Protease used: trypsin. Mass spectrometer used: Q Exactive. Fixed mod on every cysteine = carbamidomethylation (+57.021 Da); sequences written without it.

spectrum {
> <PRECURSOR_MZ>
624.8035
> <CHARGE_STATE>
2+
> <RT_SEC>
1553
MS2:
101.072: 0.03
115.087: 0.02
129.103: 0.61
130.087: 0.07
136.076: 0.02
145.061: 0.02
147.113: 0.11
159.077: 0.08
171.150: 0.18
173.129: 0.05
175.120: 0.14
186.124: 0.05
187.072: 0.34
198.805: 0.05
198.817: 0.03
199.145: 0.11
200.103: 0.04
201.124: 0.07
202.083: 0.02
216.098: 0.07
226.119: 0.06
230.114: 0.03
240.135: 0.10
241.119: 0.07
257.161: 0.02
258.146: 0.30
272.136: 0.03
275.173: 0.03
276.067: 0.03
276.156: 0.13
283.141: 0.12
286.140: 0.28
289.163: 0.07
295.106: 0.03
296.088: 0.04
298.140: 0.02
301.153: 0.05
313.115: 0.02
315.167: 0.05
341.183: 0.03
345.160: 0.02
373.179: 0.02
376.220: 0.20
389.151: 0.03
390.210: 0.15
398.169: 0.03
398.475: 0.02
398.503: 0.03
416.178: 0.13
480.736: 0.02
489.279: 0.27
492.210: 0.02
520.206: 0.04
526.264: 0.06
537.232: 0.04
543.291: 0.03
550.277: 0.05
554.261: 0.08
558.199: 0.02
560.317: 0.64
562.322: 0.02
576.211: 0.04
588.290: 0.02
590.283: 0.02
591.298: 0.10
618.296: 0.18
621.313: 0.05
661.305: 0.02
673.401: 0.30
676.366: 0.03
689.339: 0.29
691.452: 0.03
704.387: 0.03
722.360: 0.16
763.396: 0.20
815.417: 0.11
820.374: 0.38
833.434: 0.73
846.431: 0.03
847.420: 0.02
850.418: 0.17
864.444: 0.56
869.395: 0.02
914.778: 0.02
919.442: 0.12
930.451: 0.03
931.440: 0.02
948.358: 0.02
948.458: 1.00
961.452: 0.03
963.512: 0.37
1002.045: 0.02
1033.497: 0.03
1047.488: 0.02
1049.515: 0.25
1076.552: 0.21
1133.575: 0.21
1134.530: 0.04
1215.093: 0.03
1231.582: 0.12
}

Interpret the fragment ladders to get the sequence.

The precursor has m/z 624.8035 and charge 2+, which gives a neutral mass of 1247.592 Da.

y-ion ladder, read starting at the C-terminus, from H2O plus a proton (19.018):
y1 175.120: +156.102 = R
y2 289.163: +114.043 = N
y3 390.210: +101.047 = T
y4 489.279: +99.069 = V
y5 560.317: +71.038 = A
y6 673.401: +113.084 = L/I
y7 833.434: +160.033 = C(+57.02)
y8 948.458: +115.024 = D
y9 1076.552: +128.094 = K
y10 1133.575: +57.023 = G
The last y ion falls 115.02 short of MH+, which corresponds to maybe D

The b-ion series, read from the N-terminus, with a start of 1.007 (one proton):
b? 301.153: +300.146 = a gap of unknown composition
b? 416.178: +115.025 = D
b? 576.211: +160.033 = C(+57.02)

So far the sequence reads {115.02}GKDCLAVTNR, with masses in place of the unread parts. Each L may be isoleucine.

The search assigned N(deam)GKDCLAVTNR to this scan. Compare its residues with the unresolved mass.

- N(deam): calculated 115.027, observed 115.02
Whole peptide: calculated 1247.593 Da, measured 1247.592.

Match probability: 0.99
Identified fragments: {"175.120": "y_1", "289.163": "y_2", "390.210": "y_3", "489.279": "y_4", "560.317": "y_5", "673.401": "y_6", "833.434": "y_7", "948.458": "y_8", "1076.552": "y_9", "1133.575": "y_10", "301.153": "b_3", "416.178": "b_4", "576.211": "b_5", "272.136": "y_2-17", "373.179": "y_3-17", "543.291": "y_5-17", "815.417": "y_7-18", "930.451": "y_8-18", "931.440": "y_8-17", "283.141": "b_3-18", "398.169": "b_4-18", "558.199": "b_5-18", "145.061": "a_2", "315.167": "int(VTN)", "345.160": "int(CLA)", "389.151": "int(DCL)"}